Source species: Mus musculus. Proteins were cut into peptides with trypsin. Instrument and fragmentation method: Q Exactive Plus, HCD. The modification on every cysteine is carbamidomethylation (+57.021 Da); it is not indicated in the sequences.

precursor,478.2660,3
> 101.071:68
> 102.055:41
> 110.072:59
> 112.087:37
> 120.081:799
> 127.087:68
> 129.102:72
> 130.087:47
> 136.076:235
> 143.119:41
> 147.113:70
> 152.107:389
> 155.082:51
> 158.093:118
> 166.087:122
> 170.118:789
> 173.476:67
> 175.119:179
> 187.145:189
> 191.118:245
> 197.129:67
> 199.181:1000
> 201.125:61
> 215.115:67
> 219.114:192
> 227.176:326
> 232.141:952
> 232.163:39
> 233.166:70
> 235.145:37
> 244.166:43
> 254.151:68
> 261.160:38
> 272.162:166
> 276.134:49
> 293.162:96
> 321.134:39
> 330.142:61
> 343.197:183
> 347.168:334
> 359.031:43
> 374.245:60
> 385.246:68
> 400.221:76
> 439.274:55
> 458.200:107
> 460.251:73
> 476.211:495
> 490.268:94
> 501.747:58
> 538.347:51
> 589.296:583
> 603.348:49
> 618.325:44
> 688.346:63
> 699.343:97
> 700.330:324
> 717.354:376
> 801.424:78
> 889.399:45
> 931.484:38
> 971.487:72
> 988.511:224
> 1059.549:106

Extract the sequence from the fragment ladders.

With m/z 478.2660 and charge 3+, the precursor has a neutral mass of 1431.776 Da.

y series, reading in from the C-terminus, initial value water plus a proton (19.018):
y1 175.119: +156.101 = R
y2 232.141: +57.022 = G
y3 347.168: +115.027 = D
y4 476.211: +129.043 = E
y5 589.296: +113.085 = L/I
y6 717.354: +128.058 = Q
y? 931.484: +214.130 = a gap that could be L/I + T
y? 988.511: +57.027 = G
y? 1059.549: +71.038 = A
Delta (MH+ - last y): 373.23 = a stretch that the mass alone does not identify

Here is the b series, read from the N-terminus and starting from a proton (1.007):
b2 227.176: +226.169 = perhaps L/I + L/I
b3 374.245: +147.069 = F

From these steps alone: [226.169 Da]FAG[214.130 Da]QLEDGR. Any L could be I.

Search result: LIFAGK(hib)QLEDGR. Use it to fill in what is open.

LI accounts for the 226.169 gap (calc. 226.168).
K(hib) accounts for the 214.130 gap (calc. 214.132).
Total: 1431.772 Da calculated, 1431.776 Da from the precursor.

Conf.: 90%
Interpreted peaks:
199.18  a2
232.14  y2
120.08  imm. F
589.30  y5
476.21  y4
717.35  y6
347.17  y3
227.18  b2
700.33  y6-NH3
191.12  FA-CO internal
988.51  y8
219.11  FA internal
343.20  K(hib)Q internal
175.12  y1
272.16  GK(hib) internal
158.09  y1-NH3
458.20  y4-H2O
1059.55  y9
699.34  y6-H2O
490.27  FAGK(hib) internal
400.22  GK(hib)Q internal
971.49  y8-NH3
233.17  IF-CO internal
101.07  imm. Q
215.12  y2-NH3
330.14  y3-NH3
374.25  b3
276.13  FAG internal
244.17  GK(hib)-CO internal
102.06  imm. E
261.16  IF internal
931.48  y7
112.09  imm. R-NH3